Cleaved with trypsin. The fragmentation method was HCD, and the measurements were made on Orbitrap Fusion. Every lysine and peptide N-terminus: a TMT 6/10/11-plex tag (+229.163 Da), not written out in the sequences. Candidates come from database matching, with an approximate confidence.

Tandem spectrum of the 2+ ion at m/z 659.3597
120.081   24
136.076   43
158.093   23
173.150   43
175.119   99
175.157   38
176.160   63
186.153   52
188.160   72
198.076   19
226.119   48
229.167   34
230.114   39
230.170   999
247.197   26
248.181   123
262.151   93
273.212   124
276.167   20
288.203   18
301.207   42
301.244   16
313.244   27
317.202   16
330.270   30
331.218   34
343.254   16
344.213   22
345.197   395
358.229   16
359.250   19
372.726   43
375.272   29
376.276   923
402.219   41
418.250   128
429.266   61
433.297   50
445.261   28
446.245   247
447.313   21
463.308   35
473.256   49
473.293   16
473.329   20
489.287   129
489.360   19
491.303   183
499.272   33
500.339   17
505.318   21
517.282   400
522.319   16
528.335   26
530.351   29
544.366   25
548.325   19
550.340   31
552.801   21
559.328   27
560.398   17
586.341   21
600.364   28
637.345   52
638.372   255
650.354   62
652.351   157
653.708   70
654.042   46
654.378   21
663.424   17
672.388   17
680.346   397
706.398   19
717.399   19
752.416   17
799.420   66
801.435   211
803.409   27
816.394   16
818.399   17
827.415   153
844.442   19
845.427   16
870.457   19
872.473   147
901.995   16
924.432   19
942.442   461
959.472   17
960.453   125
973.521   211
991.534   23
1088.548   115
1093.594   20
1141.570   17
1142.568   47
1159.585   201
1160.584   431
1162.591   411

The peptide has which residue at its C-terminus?
Residue: lysine (K).

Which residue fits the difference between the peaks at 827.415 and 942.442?
Taking the difference yields 115.027, in agreement with aspartate (D), residue mass 115.027.

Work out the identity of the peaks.
ion	m/z
y1 +K	376.276
y2 +D	491.303
y3 +F	638.372
y4 +Y	801.435
y5 +A	872.473
y6 +T	973.521
b1 +D	345.197
b2 +T	446.245
b3 +A	517.282
b4 +Y	680.346
b5 +F	827.415
b6 +D	942.442
y1-NH3	359.250
y2-H2O	473.293
b3-H2O	499.272
b6-H2O	924.432
a1	317.202
a2	418.250
a3	489.287
a4	652.351
a5	799.420
parent-H2O^2	650.354
immonium F	120.081
immonium Y	136.076
intact tag	230.170

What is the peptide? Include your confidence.
DTAYFDK (confidence 99%)

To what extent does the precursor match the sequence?
The error is +2.3 ppm relative to the theoretical m/z of 659.3582.

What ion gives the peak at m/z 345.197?
The peak at m/z 345.197 is the ion b1, which here means the first residue (D), charge 1+.

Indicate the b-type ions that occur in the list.
b1, b2, b3, b4, b5 and b6.